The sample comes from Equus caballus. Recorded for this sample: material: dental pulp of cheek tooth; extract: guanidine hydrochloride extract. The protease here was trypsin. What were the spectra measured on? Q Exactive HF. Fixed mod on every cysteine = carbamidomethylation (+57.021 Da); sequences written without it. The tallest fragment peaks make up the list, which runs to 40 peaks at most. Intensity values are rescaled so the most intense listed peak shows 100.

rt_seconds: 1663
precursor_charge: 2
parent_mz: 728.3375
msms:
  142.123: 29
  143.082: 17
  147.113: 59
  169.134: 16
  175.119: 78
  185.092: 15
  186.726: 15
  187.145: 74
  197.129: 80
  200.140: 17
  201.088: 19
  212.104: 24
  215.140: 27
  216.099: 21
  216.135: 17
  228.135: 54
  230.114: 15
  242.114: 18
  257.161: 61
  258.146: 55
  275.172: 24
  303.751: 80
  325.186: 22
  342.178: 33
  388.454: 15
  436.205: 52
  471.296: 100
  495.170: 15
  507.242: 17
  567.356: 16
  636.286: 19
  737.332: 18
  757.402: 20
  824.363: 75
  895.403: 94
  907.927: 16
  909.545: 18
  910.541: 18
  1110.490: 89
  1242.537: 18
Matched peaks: 147.113 is y1 +K, 436.205 is y4 +SSD, 507.242 is y5 +A, 636.286 is y6 +E, 737.332 is y7 +T, 824.363 is y8 +S, 895.403 is y9 +A, 1110.490 is y11 +SQ, 215.140 is b2 +LT, 197.129 is b2-H2O, 187.145 is a2, 201.088 is internal EA, 216.099 is internal SQ
Best hit: LTMSQASTEASSDK, 99%
Modified residues: none
Mass error: +3.1 ppm
Cleavages seen: 9 of 13
Protein match: Peptidyl arginine deiminase 2 (PADI2, F6ZCA4)
Organism: Equus caballus